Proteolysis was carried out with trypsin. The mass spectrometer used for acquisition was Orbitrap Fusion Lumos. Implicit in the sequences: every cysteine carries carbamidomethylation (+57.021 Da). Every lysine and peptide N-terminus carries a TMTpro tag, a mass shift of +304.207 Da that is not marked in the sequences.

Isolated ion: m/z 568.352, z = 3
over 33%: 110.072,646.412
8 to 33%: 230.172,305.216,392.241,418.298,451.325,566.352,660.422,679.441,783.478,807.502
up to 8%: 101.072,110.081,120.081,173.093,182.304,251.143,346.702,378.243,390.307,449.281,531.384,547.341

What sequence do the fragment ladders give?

Precursor at m/z 568.352 and 3+, hence neutral mass 1702.034 Da.

y series, read from the C-terminus, beginning at water plus a proton (19.018):
y1 451.325: +432.307 = K(+304.21)
y2 566.352: +115.027 = D
y3 679.441: +113.089 = L/I
y4 807.502: +128.061 = Q
Remainder from the last y ion to MH+: 895.54 = a gap that this step does not resolve

Series: b; read from: N-terminus; start: a proton (1.007):
b1 418.298: +417.291 = L/I with the terminal +304.21
b2 531.384: +113.086 = L/I
b3 646.412: +115.028 = D
b4 783.478: +137.066 = H

Joining the ladders at b 783.478 and y 807.502: 113.07 = L/I

This spectrum was matched to LLDHLQLDK, which has a computed mass of 1702.027 Da. Telling L from I takes more than these masses.

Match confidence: confident, 99%
Assigned peaks: 101.072 (Q immonium); 110.072 (H immonium); 305.216 (cleaved tag); 390.307 (a1); 392.241 (b4++); 418.298 (b1); 451.325 (y1); 531.384 (b2); 566.352 (y2); 646.412 (b3); 679.441 (y3); 783.478 (b4); 807.502 (y4)